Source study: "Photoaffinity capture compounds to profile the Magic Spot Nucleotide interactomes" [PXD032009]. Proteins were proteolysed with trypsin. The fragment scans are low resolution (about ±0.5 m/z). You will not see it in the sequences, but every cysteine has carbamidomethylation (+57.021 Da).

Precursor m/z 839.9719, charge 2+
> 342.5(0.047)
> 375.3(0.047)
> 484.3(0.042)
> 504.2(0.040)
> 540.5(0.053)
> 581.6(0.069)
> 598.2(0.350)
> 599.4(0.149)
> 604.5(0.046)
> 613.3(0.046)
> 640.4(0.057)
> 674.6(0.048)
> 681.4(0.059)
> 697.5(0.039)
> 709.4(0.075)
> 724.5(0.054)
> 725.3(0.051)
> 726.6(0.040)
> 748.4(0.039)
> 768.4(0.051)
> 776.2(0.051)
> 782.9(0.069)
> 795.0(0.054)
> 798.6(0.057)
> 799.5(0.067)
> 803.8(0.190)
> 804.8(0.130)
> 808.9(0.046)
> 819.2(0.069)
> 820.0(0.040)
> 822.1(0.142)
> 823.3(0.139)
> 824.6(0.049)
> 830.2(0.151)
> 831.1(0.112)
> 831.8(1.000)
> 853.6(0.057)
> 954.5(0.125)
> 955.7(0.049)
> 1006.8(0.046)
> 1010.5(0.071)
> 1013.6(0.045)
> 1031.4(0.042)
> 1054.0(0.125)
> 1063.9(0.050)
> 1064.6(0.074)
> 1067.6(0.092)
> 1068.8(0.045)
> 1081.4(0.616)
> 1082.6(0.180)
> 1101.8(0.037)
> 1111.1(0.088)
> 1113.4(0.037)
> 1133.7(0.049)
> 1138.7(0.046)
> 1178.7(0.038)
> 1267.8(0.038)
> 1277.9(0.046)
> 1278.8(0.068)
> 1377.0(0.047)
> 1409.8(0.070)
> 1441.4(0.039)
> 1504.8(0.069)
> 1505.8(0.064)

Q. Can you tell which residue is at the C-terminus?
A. Arginine (R).

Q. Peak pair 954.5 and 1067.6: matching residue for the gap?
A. The residue matching the gap of 113.1 is leucine or isoleucine (L/I), residue mass 113.1.

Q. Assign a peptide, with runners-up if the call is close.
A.
1. NRVNQLGVAEPVVQR (0.99)

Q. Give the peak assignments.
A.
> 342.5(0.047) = ?
> 375.3(0.047) = ?
> 484.3(0.042) = ?
> 504.2(0.040) = ?
> 540.5(0.053) = ?
> 581.6(0.069) = ?
> 598.2(0.350) = y5 or y11 2+
> 599.4(0.149) = ?
> 604.5(0.046) = ?
> 613.3(0.046) = ?
> 640.4(0.057) = ?
> 674.6(0.048) = ?
> 681.4(0.059) = ?
> 697.5(0.039) = a6
> 709.4(0.075) = y6-H2O
> 724.5(0.054) = ?
> 725.3(0.051) = ?
> 726.6(0.040) = ?
> 748.4(0.039) = ?
> 768.4(0.051) = ?
> 776.2(0.051) = ?
> 782.9(0.069) = ?
> 795.0(0.054) = ?
> 798.6(0.057) = y7
> 799.5(0.067) = ?
> 803.8(0.190) = ?
> 804.8(0.130) = ?
> 808.9(0.046) = ?
> 819.2(0.069) = ?
> 820.0(0.040) = ?
> 822.1(0.142) = ?
> 823.3(0.139) = ?
> 824.6(0.049) = ?
> 830.2(0.151) = ?
> 831.1(0.112) = ?
> 831.8(1.000) = prec-NH3 2+
> 853.6(0.057) = ?
> 954.5(0.125) = y9
> 955.7(0.049) = ?
> 1006.8(0.046) = ?
> 1010.5(0.071) = ?
> 1013.6(0.045) = ?
> 1031.4(0.042) = ?
> 1054.0(0.125) = ?
> 1063.9(0.050) = ?
> 1064.6(0.074) = b10-NH3
> 1067.6(0.092) = y10
> 1068.8(0.045) = y10 isotope
> 1081.4(0.616) = b10
> 1082.6(0.180) = ?
> 1101.8(0.037) = ?
> 1111.1(0.088) = ?
> 1113.4(0.037) = ?
> 1133.7(0.049) = ?
> 1138.7(0.046) = ?
> 1178.7(0.038) = ?
> 1267.8(0.038) = ?
> 1277.9(0.046) = ?
> 1278.8(0.068) = ?
> 1377.0(0.047) = ?
> 1409.8(0.070) = ?
> 1441.4(0.039) = ?
> 1504.8(0.069) = b14
> 1505.8(0.064) = b14 isotope

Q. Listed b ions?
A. b10 and b14.

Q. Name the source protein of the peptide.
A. Protein translocase subunit SecD (secD, P0AG91, Escherichia coli), residues 236 to 250; the same sequence is also encoded elsewhere (other genes: 5).